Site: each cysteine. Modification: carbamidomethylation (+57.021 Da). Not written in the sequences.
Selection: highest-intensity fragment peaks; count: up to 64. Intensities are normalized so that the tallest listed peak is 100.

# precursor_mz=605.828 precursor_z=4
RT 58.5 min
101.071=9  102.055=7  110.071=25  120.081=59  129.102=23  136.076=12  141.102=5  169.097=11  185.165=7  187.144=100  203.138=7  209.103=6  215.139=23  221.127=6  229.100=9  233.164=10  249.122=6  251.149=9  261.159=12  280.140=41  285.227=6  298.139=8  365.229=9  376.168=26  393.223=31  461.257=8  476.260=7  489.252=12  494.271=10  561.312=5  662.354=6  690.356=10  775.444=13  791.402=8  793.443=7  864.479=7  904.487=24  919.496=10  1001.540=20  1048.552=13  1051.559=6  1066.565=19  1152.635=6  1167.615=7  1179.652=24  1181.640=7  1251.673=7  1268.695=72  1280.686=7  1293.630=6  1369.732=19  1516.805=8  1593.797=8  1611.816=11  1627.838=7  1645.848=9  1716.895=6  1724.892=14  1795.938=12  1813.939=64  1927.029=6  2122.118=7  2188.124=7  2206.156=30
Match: TLAAHLPAEFTPAVHASLDKFLA (prob. 0.99)
Mods: none
Calculated monoisotopic mass: 2419.2900 Da
Matched intensity: 71%
Precursor neutral mass: 2419.283 Da
Residues whose order the peaks leave open: T1-L2, A3-H5, P12-V14, S17-F21, L22-A23
Matched peaks: 187.144 (a2), 1268.695 (y12), 1813.939 (y17), 120.081 (Imm-F), 280.140 (int(AAH)), 393.223 (int(LAAH)), 2206.156 (y21), 110.071 (Imm-H), 904.487 (b9), 215.139 (b2), 1001.540 (y9), 1369.732 (y13), 775.444 (b8), 261.159 (int(FL)), 1795.938 (y17-H2O), 169.097 (int(PA)), 494.271 (b5), 233.164 (int(FL-CO)), 1645.848 (y15), 251.149 (int(HL)), 298.139 (int(PAE)), 1516.805 (y14), 2188.124 (y21-H2O), 1251.673 (y12-NH3), 102.055 (Imm-E), 864.479 (y8), 476.260 (b5-H2O), 203.138 (y2), 793.443 (y7), 1627.838 (b16), 221.127 (int(FT-CO)), 249.122 (int(FT)), 1927.029 (y18), 1716.895 (y16), 1051.559 (b10), 209.103 (int(AH)), 141.102 (int(PA-CO))

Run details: Species of origin: Homo sapiens. Biopsies were homogenised in 6 M guanidine HCl, proteins were precipitated with 80% acetonitrile, and peptides were cleaned by HLB micro-elution SPE, then reduced and alkylated. Nano/normal-flow LC-MS/MS ran on a Q Exactive Plus with data-dependent acquisition; peptides were identified in Peaks. Experimental condition: material: jejunum biopsy tissue; extract: peptides, guanidine HCl homogenate, acetonitrile precipitation, HLB solid phase extraction, reduced and alkylated. These peptides were analyzed without prior protease digestion.